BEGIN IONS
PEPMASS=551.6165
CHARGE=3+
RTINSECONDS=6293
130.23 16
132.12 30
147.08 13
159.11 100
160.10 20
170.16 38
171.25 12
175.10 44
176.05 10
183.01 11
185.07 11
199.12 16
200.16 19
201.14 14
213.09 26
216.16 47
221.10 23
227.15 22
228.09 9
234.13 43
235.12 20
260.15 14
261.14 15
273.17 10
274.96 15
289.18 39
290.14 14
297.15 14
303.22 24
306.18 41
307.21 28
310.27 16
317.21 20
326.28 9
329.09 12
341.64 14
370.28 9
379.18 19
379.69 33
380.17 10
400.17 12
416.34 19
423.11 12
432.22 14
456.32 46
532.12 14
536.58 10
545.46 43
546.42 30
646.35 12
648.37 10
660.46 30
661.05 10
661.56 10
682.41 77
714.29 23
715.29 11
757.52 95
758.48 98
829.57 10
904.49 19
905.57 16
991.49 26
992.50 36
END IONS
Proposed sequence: WFTNLSFPDLEKR - 0.99
Error: -4.9 ppm; Matched intensity: 30%; Cleavages seen: 7 of 12; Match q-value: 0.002; Protein's organism: Prymnesium parvum
Fragment matches: y1 175.10; y2 303.22; y3 432.22; y4 545.46; y6 757.52; y6++ 379.69; y7 904.49; y8 991.49; a2 306.18; y5 or y11++ 660.46; Imm-W 159.11

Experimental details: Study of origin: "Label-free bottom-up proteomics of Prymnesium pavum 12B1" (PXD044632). In terms of species, the sample is from Prymnesium parvum. The sample: strain: 12B1; material: lyophilized cell pellet; extract: tryptic peptides (urea/SDS lysate). Protease for the digest: trypsin. Spectra were recorded on Orbitrap Fusion using HCD fragmentation. Expect fragment mass errors of up to 0.5 m/z.